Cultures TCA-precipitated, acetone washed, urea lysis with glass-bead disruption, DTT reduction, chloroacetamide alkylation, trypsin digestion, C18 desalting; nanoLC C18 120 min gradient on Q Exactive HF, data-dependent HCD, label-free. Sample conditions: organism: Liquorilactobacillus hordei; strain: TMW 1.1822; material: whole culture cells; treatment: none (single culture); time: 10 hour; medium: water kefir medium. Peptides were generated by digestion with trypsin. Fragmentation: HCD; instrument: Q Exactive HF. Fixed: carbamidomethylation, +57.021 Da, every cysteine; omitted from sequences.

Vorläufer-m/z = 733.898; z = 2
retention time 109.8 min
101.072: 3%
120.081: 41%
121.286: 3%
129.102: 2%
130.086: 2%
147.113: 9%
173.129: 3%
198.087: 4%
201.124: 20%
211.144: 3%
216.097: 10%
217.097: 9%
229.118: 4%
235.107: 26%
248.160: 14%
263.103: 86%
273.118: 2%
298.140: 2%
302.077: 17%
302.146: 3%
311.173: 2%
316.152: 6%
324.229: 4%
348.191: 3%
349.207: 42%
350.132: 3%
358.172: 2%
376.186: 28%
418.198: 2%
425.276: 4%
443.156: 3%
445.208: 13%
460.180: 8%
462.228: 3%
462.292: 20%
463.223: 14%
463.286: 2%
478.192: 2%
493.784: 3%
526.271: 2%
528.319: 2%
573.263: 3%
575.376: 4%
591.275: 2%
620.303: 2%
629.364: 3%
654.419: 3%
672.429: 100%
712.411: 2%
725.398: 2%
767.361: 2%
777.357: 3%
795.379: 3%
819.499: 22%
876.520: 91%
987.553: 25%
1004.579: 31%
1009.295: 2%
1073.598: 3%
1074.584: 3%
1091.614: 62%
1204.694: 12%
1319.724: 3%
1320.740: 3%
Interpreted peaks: 147.113 (y1), 248.160 (y2), 349.207 (y3), 462.292 (y4), 575.376 (y5), 672.429 (y6), 819.499 (y7), 876.520 (y8), 1004.579 (y9), 1091.614 (y10), 1204.694 (y11), 1319.724 (y12), 263.103 (b2), 376.186 (b3), 463.223 (b4), 591.275 (b5), 129.102 (y1-18), 130.086 (y1-17), 654.419 (y6-18), 987.553 (y9-17), 493.784 (y9-18^2+), 1073.598 (y10-18), 1074.584 (y10-17), 358.172 (b3-18), 445.208 (b4-18), 573.263 (b5-18), 777.357 (b7-18), 235.107 (a2), 348.191 (a3), 173.129 (internal-LS-28), 198.087 (internal-SQ-18), 201.124 (internal-LS), 211.144 (internal-PL), 216.097 (internal-SQ), 229.118 (internal-DL), 273.118 (internal-SQG), 298.140 (internal-DLS-18), 316.152 (internal-DLS), 324.229 (internal-PLL), 425.276 (internal-PLLT), 101.072 (immonium Q), 120.081 (immonium F)
Best candidate: FDLSQGFPLLTTK 99%
Theoretical neutral mass: 1465.7817 Da
Share of listed intensity explained: 90%
From protein: Thymidylate synthase (thyA, A0A3Q8C9I6)
Position in protein: 40-52
Observed mass: 1465.781 Da